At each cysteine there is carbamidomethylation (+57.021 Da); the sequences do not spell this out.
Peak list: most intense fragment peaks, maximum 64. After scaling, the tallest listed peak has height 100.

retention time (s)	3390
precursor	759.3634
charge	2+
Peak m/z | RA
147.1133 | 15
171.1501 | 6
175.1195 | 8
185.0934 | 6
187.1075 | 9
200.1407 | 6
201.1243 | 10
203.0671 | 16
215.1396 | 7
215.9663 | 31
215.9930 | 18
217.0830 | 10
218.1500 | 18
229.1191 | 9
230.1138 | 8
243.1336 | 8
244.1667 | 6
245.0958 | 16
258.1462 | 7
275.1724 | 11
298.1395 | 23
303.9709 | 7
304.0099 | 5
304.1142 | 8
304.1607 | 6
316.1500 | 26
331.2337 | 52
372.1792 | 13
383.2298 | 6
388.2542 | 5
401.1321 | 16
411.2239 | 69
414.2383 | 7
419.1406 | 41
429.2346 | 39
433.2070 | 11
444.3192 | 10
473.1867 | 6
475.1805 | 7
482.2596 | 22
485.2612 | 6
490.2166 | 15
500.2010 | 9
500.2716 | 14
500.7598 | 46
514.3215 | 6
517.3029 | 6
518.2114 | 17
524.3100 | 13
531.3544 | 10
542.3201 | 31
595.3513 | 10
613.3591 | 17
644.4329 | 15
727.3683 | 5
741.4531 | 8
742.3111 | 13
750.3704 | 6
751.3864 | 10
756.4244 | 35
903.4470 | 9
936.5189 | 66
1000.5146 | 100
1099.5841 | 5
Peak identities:
- y1+ +R, 175.1195
- y2+ +E, 304.1607
- y3+ +E, 433.2070
- y6+ +PLI, 756.4244
- y8+ +PM(ox), 1000.5146
- y8++, 500.7598
- y9+ +V, 1099.5841
- b2+ +SD, 203.0671
- b3+ +T, 304.1142
- b4+ +D, 419.1406
- b5+ +V, 518.2114
- y8-CH4SO+, 936.5189
- b4-H2O+, 401.1321
- b5-H2O+, 500.2010
- a5+, 490.2166
- precursor-CH4SO++, 727.3683
- internal TDV-H2O, 298.1395
- internal TDV, 316.1500
- internal IEE, 372.1792
- internal LIEE, 485.2612
Best match: SDTDVPM(ox)PLIEER - near certain
Modified residues: oxidation on M7
Monoisotopic mass: 1516.7079 Da
Share of listed intensity explained: 44%
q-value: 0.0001
Organism: Bos taurus
Measured neutral mass: 1516.712 Da
Order not fixed by the main ion series: S1-D2, P6-M7, P8-I10

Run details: The biological material was derived from Bos taurus. The sample: material: testes parenchyma. Protease used: trypsin. Which instrument and fragmentation? Q Exactive and HCD.